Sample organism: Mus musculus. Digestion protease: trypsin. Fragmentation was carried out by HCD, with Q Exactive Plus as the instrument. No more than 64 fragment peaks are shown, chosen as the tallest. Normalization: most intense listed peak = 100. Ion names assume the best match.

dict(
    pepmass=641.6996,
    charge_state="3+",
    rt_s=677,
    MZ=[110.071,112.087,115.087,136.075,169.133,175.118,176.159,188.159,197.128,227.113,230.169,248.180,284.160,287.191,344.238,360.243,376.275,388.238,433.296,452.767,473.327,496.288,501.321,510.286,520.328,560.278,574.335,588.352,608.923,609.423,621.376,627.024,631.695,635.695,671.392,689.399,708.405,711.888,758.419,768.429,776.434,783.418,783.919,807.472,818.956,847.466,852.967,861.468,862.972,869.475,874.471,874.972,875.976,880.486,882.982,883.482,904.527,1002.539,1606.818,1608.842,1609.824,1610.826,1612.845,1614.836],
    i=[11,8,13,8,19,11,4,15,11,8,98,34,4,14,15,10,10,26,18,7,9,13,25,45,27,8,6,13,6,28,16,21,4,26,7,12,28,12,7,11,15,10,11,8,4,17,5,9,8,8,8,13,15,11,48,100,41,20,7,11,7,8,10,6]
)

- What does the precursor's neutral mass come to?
  Neutral mass: 1922.077 Da; formula: (m/z − 1.00728) × 3.

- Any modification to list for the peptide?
  Yes, record a TMT 6/10/11-plex tag on the N-terminus and a TMT 6/10/11-plex tag on K15.

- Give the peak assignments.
  376.275 = y1 | 433.296 = y2 | 520.328 = y3 | 621.376 = y4 | 708.405 = y5 | 807.472 = y6 | 904.527 = y7 | 452.767 = y7^2 | 574.335 = y9^2 | 711.888 = y12^2 | 768.429 = y13^2 | 818.956 = y14^2 | 287.191 = b1 | 388.238 = b2 | 501.321 = b3 | 588.352 = b4 | 689.399 = b5 | 776.434 = b6 | 510.286 = b8^2 | 671.392 = b5-18 | 758.419 = b6-18 | 1002.539 = b8-17 | 360.243 = a2 | 473.327 = a3 | 635.695 = precursor-18^3 | 284.160 = int. PVS | 112.087 = immonium R-17 | 230.169 = tag ion

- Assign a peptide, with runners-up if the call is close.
  [TMT6plex]-GTISTSSRPVSTSGK[TMT6plex]
Reliability: firm, 99%

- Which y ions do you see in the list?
  y1, y2, y3, y4, y5, y6, y7, y9, y12, y13 and y14.

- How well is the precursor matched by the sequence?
  Expected m/z 641.7019; deviation -3.6 ppm.